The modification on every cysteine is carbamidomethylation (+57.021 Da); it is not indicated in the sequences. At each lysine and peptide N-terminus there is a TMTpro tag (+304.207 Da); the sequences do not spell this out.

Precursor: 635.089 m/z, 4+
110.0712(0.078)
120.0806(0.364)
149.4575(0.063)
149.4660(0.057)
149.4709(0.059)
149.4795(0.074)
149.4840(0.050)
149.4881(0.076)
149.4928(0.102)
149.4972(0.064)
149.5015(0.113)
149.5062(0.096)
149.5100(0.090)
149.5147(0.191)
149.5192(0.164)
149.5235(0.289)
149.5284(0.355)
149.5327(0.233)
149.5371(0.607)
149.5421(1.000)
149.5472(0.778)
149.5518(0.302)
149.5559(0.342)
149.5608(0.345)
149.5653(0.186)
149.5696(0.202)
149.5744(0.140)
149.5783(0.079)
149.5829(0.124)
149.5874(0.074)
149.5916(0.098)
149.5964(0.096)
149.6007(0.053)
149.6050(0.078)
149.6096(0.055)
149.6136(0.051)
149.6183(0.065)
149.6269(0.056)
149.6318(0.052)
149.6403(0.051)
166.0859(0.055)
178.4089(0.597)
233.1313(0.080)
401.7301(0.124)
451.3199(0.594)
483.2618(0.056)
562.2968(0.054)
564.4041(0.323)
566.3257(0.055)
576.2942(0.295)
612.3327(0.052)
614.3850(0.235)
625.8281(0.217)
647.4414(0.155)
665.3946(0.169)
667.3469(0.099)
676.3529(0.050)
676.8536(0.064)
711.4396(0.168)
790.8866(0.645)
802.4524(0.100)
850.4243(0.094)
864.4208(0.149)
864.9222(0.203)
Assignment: GGFVHYGEVTNDFVM[+15.9949]LK
Certainty: almost certain
Formula: C104[13C]14H179N23[15N]4O32S; Intensity explained: 33%; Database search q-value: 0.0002; Source protein: Large ribosomal subunit protein uL3 (RPL3, P39023); Residues: 318-334; Protein's organism: Homo sapiens; Precursor neutral mass: 2536.327 Da
Matched peaks: imm(H) 110.0712; imm(F) 120.0806; b5++ 401.7301; y1+ 451.3199; b6++ 483.2618; y2+ 564.4041; b3+ 566.3257; b8++ 576.2942; b9++ 625.8281; y3-CH4SO+ 647.4414; b4+ 665.3946; b10-H2O++ 667.3469; b10++ 676.3529; b10++ iso1 676.8536; y3+ 711.4396; b12++ 790.8866; b5+ 802.4524; b13++ 864.4208; b13++ iso1 864.9222

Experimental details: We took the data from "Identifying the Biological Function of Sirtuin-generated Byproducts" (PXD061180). Organism(s): Homo sapiens. Sample details: strain: HCT116; material: cell lysate; extract: soluble fraction after 48-58 °C heat gradient; multiplexed treatments: water control, O-acetyl-ADP-ribose, ADP-ribose, nicotinamide, NAD, AMP (1 mM each). Protease used: trypsin. Fragmentation: HCD; instrument: Orbitrap Fusion Lumos.